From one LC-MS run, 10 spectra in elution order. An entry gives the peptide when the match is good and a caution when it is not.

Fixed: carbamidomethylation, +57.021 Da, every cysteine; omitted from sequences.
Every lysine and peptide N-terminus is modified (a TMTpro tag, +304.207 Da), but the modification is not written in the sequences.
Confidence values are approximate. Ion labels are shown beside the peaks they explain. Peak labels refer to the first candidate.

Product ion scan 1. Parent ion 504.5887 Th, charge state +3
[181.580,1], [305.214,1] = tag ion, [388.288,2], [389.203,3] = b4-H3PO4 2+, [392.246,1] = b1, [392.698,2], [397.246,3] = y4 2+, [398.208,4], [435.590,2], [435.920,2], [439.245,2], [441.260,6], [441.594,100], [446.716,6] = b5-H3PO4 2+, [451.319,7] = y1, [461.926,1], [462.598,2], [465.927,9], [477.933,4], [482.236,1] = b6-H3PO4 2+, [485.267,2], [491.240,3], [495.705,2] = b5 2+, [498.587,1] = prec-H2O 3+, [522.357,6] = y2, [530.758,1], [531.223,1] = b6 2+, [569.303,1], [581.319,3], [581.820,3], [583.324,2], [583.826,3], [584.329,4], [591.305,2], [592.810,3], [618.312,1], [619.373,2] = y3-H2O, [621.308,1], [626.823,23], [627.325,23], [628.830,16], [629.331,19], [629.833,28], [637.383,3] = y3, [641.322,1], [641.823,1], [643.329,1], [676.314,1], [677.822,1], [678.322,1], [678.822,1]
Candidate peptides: {"SCS(ph)RDAK": "more likely than not, 80%", "S(ph)CSRDAK": "less likely, 10%"}
Localization is not certain.
Taxon: Mus musculus
Precursor neutral mass: 1510.744 Da

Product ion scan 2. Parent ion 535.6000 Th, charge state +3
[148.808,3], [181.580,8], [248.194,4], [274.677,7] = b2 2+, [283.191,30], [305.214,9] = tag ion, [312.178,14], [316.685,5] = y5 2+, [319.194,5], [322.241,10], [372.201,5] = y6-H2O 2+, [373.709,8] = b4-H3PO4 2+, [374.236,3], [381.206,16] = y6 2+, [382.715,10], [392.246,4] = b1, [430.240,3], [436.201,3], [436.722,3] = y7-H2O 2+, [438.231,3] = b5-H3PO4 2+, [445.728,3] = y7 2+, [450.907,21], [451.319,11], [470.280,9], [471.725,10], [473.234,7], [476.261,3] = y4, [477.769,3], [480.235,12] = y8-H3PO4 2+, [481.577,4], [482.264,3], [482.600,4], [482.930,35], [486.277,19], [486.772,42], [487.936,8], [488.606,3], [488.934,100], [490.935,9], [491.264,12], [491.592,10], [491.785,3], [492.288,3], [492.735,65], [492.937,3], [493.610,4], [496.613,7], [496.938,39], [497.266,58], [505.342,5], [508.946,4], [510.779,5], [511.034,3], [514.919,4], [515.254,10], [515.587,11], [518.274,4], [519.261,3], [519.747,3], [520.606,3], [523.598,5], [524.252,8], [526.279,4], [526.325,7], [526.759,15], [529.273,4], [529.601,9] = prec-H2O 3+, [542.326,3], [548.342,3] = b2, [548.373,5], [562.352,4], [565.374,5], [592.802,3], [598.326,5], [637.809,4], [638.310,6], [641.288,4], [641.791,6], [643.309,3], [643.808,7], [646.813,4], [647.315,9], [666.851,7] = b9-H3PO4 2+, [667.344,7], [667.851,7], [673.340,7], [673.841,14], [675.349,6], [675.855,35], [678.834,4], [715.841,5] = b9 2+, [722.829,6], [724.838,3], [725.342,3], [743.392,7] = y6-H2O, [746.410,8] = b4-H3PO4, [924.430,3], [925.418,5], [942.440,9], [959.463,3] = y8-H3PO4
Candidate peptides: {"SRS(ph)EERGPFR": "highly likely, 90%"}
Share of listed intensity explained: 12%
Taxon: Mus musculus
Precursor neutral mass: 1603.778 Da
Order not shown by the fragments: G7-F9

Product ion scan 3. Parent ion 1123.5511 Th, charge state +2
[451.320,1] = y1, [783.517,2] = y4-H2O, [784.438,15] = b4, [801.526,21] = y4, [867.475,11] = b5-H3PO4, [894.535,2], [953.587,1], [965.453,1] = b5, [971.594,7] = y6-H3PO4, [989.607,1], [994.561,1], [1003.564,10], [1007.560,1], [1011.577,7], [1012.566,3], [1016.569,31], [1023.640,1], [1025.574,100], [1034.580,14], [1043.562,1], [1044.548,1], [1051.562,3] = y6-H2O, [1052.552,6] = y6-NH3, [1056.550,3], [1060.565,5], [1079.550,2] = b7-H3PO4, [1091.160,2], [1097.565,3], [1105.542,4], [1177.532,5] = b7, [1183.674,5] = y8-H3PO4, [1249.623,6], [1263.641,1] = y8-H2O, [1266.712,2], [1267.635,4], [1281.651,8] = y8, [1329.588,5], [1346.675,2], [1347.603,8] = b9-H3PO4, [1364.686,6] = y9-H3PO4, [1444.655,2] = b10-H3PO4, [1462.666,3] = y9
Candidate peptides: {"ARHDT(ph)PDTS(ph)PPRK": "almost certain, 98%"}
Share of listed intensity explained: 34%
Taxon: Mus musculus
Precursor neutral mass: 2245.088 Da
Order not shown by the fragments: A1-D4, P6-D7, T8-S9, P10-R12

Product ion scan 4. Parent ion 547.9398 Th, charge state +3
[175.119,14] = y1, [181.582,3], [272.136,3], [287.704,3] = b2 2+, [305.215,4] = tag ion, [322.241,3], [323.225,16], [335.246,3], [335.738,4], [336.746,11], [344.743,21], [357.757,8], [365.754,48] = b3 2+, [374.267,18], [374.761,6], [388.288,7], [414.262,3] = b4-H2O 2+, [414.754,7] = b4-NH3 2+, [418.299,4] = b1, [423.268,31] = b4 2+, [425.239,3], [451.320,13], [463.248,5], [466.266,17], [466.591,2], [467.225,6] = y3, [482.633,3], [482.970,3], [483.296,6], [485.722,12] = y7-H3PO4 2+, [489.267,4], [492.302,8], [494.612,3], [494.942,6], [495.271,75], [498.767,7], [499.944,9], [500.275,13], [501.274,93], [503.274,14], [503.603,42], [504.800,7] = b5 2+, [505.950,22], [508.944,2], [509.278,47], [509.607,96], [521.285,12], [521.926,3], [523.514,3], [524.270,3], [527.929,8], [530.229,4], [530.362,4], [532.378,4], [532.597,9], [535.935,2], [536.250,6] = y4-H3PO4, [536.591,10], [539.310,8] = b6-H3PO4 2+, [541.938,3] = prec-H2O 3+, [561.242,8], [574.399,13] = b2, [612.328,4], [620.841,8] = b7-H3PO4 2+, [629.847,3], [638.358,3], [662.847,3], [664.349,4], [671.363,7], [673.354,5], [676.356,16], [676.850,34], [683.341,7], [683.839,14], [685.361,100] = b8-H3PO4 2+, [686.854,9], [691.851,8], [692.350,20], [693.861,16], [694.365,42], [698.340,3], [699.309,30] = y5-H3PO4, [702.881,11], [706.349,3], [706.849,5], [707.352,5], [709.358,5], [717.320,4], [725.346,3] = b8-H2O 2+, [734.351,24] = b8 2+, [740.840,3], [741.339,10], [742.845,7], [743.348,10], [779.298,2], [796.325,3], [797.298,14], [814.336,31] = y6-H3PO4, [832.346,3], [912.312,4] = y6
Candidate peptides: {"LRRDYS(ph)YER": "almost certain, 99%"}
Share of listed intensity explained: 28%
Taxon: Mus musculus
Precursor neutral mass: 1640.798 Da
Order not shown by the fragments: Y7-E8

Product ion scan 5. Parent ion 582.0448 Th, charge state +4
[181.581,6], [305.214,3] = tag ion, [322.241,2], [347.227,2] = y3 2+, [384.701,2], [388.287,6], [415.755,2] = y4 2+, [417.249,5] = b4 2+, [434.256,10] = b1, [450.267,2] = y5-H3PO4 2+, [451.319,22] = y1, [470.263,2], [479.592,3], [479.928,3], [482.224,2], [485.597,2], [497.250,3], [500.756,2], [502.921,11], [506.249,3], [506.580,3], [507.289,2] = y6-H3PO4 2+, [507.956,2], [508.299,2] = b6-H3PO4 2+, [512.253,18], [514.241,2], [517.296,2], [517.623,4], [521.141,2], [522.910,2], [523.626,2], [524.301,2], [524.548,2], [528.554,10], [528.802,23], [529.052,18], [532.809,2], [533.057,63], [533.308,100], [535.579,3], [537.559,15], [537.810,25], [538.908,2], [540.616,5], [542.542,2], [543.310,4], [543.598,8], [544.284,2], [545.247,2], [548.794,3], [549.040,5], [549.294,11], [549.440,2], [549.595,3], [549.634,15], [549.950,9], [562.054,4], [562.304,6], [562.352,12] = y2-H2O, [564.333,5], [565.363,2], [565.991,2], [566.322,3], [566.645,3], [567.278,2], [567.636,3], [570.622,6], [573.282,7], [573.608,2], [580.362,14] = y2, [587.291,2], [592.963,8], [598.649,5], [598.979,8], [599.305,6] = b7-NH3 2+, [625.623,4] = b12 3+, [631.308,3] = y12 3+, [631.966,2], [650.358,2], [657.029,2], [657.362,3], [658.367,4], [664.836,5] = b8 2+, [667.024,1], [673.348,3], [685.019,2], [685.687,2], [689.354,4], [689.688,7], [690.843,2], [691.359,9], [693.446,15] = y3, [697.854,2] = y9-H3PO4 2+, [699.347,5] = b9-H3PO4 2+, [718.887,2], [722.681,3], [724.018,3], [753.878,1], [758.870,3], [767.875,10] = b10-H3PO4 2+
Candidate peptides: {"ESRRS(ph)LTNS(ph)HLEK": "more likely than not, 80%", "ES(ph)RRSLTNS(ph)HLEK": "less likely, 10%", "ESRRSLT(ph)NS(ph)HLEK": "less likely, 5%"}
Localization is not certain.
Taxon: Mus musculus
Precursor neutral mass: 2324.150 Da

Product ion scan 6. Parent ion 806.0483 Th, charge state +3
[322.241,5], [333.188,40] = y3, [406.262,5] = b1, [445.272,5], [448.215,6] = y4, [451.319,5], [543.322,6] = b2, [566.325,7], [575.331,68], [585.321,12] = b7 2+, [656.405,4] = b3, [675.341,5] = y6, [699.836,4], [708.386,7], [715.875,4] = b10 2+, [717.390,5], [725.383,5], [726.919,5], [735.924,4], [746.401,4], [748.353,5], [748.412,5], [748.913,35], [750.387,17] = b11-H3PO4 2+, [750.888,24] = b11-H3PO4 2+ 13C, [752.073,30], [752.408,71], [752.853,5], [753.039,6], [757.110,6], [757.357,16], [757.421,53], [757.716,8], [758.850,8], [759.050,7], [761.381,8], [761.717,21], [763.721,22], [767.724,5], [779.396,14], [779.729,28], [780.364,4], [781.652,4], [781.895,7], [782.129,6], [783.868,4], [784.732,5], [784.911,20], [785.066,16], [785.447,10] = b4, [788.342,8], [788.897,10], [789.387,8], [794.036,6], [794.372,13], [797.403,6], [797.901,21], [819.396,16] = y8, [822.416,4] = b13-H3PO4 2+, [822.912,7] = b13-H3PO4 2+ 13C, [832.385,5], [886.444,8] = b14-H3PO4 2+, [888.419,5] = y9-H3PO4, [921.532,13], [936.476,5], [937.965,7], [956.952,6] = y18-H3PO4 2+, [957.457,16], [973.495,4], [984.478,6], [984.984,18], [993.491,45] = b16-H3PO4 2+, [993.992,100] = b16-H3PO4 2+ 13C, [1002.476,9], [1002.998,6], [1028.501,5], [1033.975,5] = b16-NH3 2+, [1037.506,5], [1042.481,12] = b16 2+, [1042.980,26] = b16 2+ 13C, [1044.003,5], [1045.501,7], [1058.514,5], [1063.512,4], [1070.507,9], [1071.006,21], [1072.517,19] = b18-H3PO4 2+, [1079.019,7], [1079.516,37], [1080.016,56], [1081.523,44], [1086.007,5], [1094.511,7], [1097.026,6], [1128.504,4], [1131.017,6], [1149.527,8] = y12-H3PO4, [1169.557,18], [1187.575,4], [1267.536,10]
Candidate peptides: {"THLENNRFGGS(ph)GSQVDSAR": "almost certain, 99%"}
Share of listed intensity explained: 29%
Taxon: Mus musculus
Precursor neutral mass: 2415.123 Da
Order not shown by the fragments: N5-R7, F8-G10, G12-S13, Q14-V15, S17-R19

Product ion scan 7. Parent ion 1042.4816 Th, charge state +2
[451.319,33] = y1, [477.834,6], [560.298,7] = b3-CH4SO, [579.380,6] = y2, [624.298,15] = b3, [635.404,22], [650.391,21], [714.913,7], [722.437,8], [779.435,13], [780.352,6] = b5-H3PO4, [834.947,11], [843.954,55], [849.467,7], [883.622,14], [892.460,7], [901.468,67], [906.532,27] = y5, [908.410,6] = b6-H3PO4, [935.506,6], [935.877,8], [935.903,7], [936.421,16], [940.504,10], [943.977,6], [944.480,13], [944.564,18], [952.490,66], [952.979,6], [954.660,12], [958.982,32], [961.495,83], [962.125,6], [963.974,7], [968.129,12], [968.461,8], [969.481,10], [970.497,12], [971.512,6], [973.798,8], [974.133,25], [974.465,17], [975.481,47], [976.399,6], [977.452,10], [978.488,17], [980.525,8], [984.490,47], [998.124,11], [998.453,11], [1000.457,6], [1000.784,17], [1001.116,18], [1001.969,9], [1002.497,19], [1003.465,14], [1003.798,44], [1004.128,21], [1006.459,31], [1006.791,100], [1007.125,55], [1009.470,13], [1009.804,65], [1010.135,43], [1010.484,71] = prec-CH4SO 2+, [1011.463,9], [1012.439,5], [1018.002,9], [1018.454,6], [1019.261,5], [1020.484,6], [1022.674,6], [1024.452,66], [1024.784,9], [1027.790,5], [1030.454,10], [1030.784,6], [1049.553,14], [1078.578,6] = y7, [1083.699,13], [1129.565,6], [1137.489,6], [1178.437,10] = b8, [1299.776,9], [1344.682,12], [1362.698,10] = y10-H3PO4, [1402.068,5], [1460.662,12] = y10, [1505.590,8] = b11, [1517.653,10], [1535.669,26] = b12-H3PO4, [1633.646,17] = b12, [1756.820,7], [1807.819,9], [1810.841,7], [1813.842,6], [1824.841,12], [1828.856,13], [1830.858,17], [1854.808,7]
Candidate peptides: {"M(ox)GDS(ph)SQGDNNVQK": "about even, 50%", "M(ox)GDSS(ph)QGDNNVQK": "about even, 40%"}
Localization is not certain.
Taxon: Mus musculus
Precursor neutral mass: 2082.949 Da

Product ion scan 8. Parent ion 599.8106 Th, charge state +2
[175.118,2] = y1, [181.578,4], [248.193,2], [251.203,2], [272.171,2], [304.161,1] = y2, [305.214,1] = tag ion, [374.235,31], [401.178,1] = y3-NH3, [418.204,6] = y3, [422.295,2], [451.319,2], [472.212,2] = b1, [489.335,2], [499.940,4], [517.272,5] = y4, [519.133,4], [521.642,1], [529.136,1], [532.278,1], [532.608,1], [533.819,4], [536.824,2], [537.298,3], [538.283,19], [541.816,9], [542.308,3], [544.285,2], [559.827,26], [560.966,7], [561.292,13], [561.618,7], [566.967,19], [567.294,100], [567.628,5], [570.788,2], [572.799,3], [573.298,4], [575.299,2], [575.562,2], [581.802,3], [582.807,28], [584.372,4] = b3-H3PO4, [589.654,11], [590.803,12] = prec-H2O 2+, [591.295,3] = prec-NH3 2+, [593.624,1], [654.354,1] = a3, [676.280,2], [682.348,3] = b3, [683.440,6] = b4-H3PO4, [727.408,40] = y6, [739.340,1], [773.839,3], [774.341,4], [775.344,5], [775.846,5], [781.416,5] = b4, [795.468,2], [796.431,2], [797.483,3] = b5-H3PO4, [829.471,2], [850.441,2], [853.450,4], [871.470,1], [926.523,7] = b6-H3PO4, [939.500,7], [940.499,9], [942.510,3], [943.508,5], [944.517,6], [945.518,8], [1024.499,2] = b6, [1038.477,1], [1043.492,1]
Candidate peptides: {"S(ph)PIVNER": "almost certain, 99%"}
Share of listed intensity explained: 21%
Precursor neutral mass: 1197.607 Da
Order not shown by the fragments: P2-I3

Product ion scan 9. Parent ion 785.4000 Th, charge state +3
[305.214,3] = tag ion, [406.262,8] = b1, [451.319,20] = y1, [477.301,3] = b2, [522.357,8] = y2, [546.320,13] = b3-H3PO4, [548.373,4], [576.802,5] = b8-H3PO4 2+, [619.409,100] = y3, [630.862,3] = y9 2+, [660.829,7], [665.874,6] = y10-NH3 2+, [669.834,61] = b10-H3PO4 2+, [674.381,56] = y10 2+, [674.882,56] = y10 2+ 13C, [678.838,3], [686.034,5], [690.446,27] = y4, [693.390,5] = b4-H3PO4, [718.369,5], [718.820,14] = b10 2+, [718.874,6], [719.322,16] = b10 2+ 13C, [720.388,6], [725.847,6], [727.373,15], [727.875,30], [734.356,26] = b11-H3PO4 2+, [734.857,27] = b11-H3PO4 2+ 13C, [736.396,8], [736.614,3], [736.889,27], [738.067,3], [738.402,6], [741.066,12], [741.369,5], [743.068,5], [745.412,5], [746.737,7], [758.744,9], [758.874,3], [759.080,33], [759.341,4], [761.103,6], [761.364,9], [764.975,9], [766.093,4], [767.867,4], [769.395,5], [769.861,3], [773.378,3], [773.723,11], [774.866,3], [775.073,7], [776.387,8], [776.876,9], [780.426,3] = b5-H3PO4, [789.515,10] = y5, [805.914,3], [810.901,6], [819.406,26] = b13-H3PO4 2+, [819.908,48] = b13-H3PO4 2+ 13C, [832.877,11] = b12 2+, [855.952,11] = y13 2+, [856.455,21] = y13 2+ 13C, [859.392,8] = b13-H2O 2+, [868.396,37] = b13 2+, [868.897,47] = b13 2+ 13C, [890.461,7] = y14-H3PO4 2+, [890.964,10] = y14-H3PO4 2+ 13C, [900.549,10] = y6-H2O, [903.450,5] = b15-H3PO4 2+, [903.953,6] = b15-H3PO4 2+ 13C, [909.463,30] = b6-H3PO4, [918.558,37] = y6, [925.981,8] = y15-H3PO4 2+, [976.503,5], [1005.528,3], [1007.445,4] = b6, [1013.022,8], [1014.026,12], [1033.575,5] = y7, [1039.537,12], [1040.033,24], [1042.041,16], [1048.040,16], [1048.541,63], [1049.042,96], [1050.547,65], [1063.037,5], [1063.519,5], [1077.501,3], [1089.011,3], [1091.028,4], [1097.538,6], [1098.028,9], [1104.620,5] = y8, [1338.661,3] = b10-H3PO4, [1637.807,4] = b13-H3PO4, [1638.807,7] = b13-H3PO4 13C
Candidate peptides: {"TAS(ph)FSESRADEVAPAK": "highly likely, 95%"}
Share of listed intensity explained: 55%
Taxon: Mus musculus
Precursor neutral mass: 2353.178 Da
Order not shown by the fragments: F4-E6

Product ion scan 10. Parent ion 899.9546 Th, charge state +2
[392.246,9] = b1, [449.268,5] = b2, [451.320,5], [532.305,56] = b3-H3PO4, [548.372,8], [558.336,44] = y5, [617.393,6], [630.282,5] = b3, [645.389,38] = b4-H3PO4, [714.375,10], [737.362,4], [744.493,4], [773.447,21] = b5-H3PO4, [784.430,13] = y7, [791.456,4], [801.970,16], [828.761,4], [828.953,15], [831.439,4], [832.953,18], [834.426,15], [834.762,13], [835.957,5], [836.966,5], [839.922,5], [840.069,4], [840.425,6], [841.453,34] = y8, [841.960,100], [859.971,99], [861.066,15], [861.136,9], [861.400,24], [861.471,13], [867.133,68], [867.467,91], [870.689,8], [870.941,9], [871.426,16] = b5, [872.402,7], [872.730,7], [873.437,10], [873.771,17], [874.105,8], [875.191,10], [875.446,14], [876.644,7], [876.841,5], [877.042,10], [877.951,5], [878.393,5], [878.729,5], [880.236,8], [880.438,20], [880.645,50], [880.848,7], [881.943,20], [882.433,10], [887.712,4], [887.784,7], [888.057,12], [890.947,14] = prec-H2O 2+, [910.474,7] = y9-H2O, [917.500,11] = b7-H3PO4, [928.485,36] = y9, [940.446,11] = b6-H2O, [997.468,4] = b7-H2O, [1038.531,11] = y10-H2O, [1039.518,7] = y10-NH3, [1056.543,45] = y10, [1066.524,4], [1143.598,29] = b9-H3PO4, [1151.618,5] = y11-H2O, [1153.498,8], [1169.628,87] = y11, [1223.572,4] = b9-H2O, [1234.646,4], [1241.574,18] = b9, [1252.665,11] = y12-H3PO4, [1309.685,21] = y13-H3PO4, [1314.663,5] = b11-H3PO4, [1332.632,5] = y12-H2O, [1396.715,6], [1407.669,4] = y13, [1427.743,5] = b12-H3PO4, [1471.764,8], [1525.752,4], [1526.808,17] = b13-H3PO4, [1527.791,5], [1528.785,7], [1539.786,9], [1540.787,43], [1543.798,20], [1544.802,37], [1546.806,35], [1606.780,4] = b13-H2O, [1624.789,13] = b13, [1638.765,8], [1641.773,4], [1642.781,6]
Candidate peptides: {"SGT(ph)IQSGPEGNLVR": "almost certain, 99%"}
Share of listed intensity explained: 37%
Taxon: Mus musculus
Precursor neutral mass: 1797.895 Da
Order not shown by the fragments: P8-E9, G10-V13

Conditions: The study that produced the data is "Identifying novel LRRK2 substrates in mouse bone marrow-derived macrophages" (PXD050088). Organism: Mus musculus. Sample conditions: material: bone marrow-derived macrophages. Cleaved with trypsin. Spectra were acquired by CID fragmentation; the instrument was Orbitrap Eclipse.